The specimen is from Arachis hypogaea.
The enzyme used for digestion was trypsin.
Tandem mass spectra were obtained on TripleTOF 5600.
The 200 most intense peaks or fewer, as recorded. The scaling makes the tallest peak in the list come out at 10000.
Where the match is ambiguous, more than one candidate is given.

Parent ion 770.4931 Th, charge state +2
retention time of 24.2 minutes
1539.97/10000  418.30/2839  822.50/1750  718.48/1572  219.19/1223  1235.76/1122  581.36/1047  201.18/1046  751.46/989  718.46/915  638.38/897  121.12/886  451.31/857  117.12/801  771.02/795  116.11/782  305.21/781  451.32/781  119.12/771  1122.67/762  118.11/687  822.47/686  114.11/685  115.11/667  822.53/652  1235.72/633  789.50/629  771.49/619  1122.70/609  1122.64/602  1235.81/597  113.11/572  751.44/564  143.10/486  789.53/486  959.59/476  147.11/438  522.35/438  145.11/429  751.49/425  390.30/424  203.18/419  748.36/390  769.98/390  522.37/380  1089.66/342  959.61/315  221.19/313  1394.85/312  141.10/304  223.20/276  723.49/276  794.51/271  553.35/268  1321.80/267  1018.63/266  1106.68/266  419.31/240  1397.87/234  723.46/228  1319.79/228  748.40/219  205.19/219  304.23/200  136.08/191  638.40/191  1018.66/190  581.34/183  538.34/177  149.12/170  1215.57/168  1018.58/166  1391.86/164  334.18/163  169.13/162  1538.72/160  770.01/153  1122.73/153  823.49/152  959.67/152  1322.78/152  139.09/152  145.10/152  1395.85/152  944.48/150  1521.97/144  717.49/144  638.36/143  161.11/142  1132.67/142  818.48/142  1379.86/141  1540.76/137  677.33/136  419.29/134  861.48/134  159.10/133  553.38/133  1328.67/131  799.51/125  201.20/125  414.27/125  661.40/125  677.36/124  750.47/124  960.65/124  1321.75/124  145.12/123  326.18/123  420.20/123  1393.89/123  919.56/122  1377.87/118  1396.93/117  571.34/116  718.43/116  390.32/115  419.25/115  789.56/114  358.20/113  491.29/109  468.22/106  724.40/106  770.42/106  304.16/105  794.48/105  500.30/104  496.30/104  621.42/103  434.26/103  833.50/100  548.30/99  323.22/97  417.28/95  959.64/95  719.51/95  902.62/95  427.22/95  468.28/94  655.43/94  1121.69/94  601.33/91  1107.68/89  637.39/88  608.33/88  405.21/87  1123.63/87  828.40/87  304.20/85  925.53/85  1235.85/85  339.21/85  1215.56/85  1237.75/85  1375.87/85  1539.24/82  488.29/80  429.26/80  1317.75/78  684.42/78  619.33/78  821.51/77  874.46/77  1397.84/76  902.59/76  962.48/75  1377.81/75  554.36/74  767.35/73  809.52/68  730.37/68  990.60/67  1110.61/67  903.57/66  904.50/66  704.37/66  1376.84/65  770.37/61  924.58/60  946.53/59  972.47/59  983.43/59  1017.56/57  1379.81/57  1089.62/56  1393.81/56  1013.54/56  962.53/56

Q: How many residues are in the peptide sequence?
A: A total of 9 residues.

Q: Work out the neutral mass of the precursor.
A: 1538.972 Da, i.e. (m/z − 1.00728) × 2.

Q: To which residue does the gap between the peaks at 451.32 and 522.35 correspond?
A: For a gap of 71.03, the match is alanine (A), with residue mass 71.04.

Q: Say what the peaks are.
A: {"451.32": "y1", "522.35": "y2", "621.42": "y3", "718.48": "y4", "789.53": "y5", "902.59": "y6", "959.61": "y7", "1122.67": "y8", "418.30": "b1", "581.36": "b2", "638.38": "b3", "751.46": "b4", "822.50": "b5", "919.56": "b6", "1018.63": "b7", "1089.66": "b8", "390.30": "a1", "553.35": "a2", "1539.97": "precursor", "334.18": "int. YGL", "339.21": "int. GLAP", "136.08": "imm(Y)", "305.21": "tag ion", "113.11": "reporter ion", "114.11": "reporter ion", "115.11": "reporter ion", "116.11": "reporter ion", "117.12": "reporter ion", "118.11": "reporter ion", "119.12": "reporter ion", "121.12": "reporter ion", "554.36": "a2 isotope"}

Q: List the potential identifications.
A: [iTRAQ8plex]-LYGLAPVAK[iTRAQ8plex] [secure, 99%]